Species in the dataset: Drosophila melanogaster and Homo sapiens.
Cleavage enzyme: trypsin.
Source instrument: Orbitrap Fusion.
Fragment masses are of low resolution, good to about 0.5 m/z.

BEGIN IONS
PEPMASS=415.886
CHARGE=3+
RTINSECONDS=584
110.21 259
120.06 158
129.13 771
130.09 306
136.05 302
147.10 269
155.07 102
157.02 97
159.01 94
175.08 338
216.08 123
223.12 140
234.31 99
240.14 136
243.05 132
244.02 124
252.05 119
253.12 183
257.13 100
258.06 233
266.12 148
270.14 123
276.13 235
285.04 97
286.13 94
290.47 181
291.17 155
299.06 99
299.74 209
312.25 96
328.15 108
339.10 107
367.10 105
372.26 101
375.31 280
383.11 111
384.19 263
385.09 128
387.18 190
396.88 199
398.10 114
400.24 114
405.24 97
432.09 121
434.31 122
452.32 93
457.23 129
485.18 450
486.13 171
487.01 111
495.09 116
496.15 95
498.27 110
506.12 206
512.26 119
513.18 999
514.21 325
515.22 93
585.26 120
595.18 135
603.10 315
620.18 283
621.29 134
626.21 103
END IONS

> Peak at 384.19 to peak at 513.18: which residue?
The match is glutamate (E): gap 128.99, residue mass 129.04.

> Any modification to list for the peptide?
No, none to report.

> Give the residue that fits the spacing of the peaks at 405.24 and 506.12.
A gap of 100.88 fits threonine (T), residue mass 101.05.

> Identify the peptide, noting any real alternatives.
LRNEINTEEK (firm)

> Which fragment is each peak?
y1-H2O = 129.13, b2^2+ = 136.05, y1 = 147.10, b2-NH3 = 253.12, y2-H2O = 258.06, b2 = 270.14, y2 = 276.13, y6^2+ or b3-NH3 = 367.10, b3 = 384.19, y3 = 405.24, y4 = 506.12, b4 = 513.18, b4 iso1 = 514.21, y5 = 620.18, y5 iso1 = 621.29, b5 = 626.21

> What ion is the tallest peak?
The signal at m/z 513.18 corresponds to b4, namely the first 4 residues (LRNE), charge 1+.

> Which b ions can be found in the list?
b2, b3, b4 and b5.